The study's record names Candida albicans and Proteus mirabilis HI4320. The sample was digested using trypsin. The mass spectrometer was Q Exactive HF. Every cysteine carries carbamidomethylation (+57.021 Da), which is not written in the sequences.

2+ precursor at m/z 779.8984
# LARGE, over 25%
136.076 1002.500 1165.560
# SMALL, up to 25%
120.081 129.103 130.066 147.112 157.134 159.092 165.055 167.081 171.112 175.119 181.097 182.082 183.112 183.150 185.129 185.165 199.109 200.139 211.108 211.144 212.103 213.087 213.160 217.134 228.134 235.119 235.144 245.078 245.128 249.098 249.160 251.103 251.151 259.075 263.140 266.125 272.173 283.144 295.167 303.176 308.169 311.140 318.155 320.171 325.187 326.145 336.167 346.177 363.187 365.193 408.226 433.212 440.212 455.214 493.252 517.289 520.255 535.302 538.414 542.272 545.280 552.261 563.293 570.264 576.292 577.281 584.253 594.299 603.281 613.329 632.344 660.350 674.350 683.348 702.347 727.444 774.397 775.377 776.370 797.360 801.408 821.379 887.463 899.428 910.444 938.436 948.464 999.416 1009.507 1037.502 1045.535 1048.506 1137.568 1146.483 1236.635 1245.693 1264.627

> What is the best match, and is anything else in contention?
LNPTHPNIDYVLY 99%

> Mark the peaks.
ion	m/z
y1	182.082
y2	295.167
b2	228.134
b3	325.187
b5	563.293
b6	660.350
b7	774.397
b8	887.463
b9	1002.500
b10	1165.560
b11	1264.627
b2-NH3	211.108
b4-H2O	408.226
b5-H2O	545.280
a2	200.139
a5	535.302
a10	1137.568
a11	1236.635
int(PTH-H2O)	318.155
int(PTH)	336.167
int(PNID)	440.212
int(PNIDY)	603.281
int(PNIDYV)	702.347
immonium Y	136.076

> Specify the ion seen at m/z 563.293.
The peak at m/z 563.293 comes from b5, that is, the first 5 residues (LNPTH), charge 1+.

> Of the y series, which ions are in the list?
y1 and y2.